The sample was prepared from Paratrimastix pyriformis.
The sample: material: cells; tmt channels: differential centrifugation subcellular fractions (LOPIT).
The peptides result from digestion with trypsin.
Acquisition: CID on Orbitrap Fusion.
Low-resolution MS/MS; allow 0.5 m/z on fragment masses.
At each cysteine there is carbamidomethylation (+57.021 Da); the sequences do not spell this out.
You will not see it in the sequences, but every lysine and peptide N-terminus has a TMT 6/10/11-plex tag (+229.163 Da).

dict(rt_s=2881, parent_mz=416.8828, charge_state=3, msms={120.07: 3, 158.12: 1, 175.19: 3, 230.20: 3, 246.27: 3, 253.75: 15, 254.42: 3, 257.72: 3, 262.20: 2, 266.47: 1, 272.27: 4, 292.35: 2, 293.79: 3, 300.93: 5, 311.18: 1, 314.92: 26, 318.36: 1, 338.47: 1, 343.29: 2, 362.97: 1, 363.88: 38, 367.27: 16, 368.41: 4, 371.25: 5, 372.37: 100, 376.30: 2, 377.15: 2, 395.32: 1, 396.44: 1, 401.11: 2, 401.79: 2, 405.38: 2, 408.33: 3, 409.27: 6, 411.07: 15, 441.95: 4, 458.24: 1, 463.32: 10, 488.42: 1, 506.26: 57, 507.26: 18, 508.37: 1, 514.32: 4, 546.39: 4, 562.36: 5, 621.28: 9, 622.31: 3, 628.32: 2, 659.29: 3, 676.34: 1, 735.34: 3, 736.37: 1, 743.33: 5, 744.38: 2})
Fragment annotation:
| m/z | ion |
|---|---|
| 175.19 | y1 +R |
| 246.27 | y2 +A |
| 409.27 | y3 +Y |
| 506.26 | y4 +P |
| 253.75 | y4++ |
| 621.28 | y5 +D |
| 735.34 | y6 +N |
| 441.95 | y7++ +F |
| 367.27 | b1 +H |
| 514.32 | b2 +F |
| 257.72 | b2++ |
| 314.92 | b3++ +N |
| 743.33 | b4 +D |
| 372.37 | b4++ |
| 411.07 | precursor-H2O+++ |
| 120.07 | immonium F |
| 507.26 | y4 M+1 |
| 622.31 | y5 M+1 |
| 736.37 | y6 M+1 |
| 744.38 | b4 M+1 |
Peptide candidates:
1) HFNDPYAR (99%)
Modified residues: only the fixed ones | Formula: C54[13C]4H82N15[15N]O15 | Error: +1.2 ppm | Intensity explained: 71% | Bonds covered: 7 of 7 | Species: Paratrimastix pyriformis | Order taken from the database: none